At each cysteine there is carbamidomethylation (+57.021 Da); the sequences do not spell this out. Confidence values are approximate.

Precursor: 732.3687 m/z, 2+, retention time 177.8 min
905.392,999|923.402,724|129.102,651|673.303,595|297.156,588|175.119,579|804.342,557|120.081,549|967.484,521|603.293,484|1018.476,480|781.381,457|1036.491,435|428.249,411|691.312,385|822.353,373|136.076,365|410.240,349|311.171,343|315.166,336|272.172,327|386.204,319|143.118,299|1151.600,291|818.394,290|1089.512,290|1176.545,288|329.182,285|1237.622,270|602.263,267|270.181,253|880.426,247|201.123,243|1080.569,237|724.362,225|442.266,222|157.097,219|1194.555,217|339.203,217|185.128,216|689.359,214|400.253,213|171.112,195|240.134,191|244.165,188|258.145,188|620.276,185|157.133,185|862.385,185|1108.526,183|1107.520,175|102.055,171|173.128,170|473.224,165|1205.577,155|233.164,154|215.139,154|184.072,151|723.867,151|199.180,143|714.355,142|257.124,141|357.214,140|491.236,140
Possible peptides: no peptide assigned
Observed mass: 1462.723 Da

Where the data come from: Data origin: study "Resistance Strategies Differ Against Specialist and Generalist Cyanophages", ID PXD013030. Conditions of this sample: organism: Synechococcus; treatment: uninfected. For digestion, trypsin was used. Instrument: Q Exactive; fragmentation: HCD.